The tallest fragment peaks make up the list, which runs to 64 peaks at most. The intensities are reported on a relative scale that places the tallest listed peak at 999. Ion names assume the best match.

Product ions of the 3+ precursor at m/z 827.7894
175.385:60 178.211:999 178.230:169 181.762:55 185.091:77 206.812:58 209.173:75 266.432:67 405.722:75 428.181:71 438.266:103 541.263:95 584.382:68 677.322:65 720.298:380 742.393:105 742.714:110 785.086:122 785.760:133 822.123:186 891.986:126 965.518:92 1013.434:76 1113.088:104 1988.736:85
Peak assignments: 438.266 -> y7 2+, 742.393 -> y19 3+, 785.086 -> y20 3+, 822.123 -> precursor-NH3 3+, 891.986 -> y15 2+, 965.518 -> y16 2+, 1113.088 -> y19 2+
Call: KKGTHFNFAIVFTDVKRPGYR
Reliability: 60%
Not ruled out: none
Observed mass: 2480.346 Da

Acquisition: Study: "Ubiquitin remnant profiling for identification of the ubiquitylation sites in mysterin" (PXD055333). Sample organism: Homo sapiens. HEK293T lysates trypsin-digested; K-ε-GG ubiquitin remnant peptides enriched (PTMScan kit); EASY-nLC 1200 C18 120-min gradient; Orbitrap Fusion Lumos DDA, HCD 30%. Proteins were cut into peptides with trypsin. MS instrument: Orbitrap Fusion Lumos | fragmentation: HCD.